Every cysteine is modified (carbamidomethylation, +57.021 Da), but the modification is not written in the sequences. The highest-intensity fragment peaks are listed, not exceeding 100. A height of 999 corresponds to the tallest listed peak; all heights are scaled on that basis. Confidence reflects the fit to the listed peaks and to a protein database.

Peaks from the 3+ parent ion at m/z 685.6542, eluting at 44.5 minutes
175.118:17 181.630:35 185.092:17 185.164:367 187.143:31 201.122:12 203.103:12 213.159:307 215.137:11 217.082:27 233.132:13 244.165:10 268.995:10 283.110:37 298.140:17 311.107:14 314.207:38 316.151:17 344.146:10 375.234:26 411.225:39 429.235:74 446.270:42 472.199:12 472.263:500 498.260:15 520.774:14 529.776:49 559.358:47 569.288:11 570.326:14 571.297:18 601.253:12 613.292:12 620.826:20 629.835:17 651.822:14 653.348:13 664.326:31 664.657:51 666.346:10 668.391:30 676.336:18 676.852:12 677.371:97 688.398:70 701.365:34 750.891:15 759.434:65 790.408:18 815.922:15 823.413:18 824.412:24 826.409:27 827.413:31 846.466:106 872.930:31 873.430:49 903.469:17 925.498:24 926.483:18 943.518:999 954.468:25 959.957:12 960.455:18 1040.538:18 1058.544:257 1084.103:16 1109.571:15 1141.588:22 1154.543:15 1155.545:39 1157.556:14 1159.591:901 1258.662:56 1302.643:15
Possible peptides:
- M(+15.99)YDEVVFDHLHEITYK: 0.90
Modified residues: oxidation on M1; Calculated monoisotopic mass: 2053.9455 Da; Matched intensity: 8%; Backbone bonds with an ion: 9 of 15; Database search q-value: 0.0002; Source protein: Mitochondrial-processing peptidase subunit beta (MAS1, P10507); Location: 157-172; Organism: Saccharomyces cerevisiae; Stretches of unproven order: D3-E4, F7-D8, H9-L10, E12-I13, T14-K16
Fragment annotation: 283.110 -> a2; 311.107 -> b2; 411.225 -> y3; 520.774 -> y8²⁺; 569.288 -> y9-H2O²⁺; 651.822 -> y10²⁺; 653.348 -> y5; 664.326 -> prec-CH4SO³⁺; 664.657 -> prec-CH4SO³⁺ M+1; 701.365 -> y11²⁺; 750.891 -> y12²⁺; 790.408 -> y6; 872.930 -> y14²⁺; 873.430 -> y14²⁺ M+1; 954.468 -> y15²⁺; 1040.538 -> y8; 1302.643 -> y10

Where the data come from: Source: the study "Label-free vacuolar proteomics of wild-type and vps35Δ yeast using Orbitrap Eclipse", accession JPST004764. The sample analysed here came from Saccharomyces cerevisiae. The study asks which proteins, especially retromer cargoes, accumulate in the vacuole when the retromer subunit Vps35 is missing. Vacuoles were isolated from wild-type and vps35 deletion budding yeast grown to stationary phase and compared by label-free proteomics. The digesting enzyme was trypsin. Note that the data were acquired on Orbitrap Eclipse with HCD fragmentation.